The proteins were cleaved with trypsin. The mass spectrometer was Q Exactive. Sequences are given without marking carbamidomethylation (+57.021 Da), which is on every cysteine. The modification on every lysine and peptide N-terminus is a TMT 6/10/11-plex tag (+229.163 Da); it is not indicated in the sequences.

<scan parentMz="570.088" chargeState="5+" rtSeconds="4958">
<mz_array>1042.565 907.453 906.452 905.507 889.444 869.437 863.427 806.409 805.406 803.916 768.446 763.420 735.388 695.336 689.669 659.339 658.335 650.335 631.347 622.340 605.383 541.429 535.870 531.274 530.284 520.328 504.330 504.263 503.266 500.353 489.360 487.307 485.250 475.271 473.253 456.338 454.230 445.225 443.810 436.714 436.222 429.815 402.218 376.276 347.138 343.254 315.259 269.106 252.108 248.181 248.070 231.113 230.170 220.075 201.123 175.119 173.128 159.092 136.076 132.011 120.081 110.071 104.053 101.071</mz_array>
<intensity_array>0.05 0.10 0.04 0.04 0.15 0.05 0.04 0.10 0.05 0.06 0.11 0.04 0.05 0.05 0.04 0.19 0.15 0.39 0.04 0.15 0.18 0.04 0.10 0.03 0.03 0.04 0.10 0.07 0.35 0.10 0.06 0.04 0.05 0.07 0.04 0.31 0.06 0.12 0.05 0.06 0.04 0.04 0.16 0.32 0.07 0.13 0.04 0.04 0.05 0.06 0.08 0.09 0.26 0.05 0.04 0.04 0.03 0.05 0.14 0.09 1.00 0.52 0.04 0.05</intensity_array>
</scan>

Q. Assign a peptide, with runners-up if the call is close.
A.
  GDTFICAVM[Oxidation]HEALHNHYTQK [0.99]

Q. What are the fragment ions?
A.
mz,ion
376.276,y1+
504.330,y2+
605.383,y3+
768.446,y4+
905.507,y5+
735.388,y10++
803.916,y11++
695.336,y15+++
402.218,b2+
503.266,b3+
650.335,b4+
763.420,b5+
487.307,y2-NH3+
475.271,a3+
622.340,a4+
252.108,int. HN
101.071,imm Q
104.053,imm M
110.071,imm H
120.081,imm F
136.076,imm Y
230.170,intact tag

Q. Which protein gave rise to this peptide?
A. Ig-like domain-containing protein (A0A8C0M9A5), residues 505 to 524 (not unique: other genes encoding it, 21).